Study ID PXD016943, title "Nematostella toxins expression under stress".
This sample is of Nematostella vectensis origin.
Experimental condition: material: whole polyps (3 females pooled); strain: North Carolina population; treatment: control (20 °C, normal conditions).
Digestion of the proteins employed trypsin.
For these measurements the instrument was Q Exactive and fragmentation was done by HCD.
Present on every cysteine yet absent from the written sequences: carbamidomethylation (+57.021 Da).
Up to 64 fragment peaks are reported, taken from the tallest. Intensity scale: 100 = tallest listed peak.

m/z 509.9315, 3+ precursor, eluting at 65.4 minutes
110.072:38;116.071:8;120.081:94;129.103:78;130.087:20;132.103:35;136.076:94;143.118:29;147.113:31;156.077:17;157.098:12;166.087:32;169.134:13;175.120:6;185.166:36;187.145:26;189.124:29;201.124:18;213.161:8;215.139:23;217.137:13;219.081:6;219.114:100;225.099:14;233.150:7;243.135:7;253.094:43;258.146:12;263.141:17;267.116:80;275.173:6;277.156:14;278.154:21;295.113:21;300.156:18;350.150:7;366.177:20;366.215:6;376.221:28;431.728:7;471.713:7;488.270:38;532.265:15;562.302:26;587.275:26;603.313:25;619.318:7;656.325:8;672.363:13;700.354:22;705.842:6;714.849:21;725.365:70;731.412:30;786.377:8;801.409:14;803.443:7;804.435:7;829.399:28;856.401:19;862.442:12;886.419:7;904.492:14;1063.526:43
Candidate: VLDHPGGSGSMLVMK
Posterior probability: 99%
Modified residues: none
Chemical formula: C65H110N18O20S2
Monoisotopic mass: 1526.7585 Da
Mass error: +9.2 ppm
Bonds covered: 7 of 14
Protein: protein-ribulosamine 3-kinase (NEMVEDRAFT_v1g166358, A7S4K9)
Protein positions: 85-99
Protein's organism: Nematostella vectensis
Observed mass: 1526.773 Da
Order not fixed by the main ion series: D3-H4, G7-V13
Matched peaks: 110.072 [immonium H], 129.103 [y1-18], 130.087 [y1-17], 147.113 [y1], 185.166 [a2], 213.161 [b2], 278.154 [y2], 532.265 [y11^2], 562.302 [b5], 619.318 [b6], 705.842 [y14-18^2], 714.849 [y14^2], 1063.526 [y11]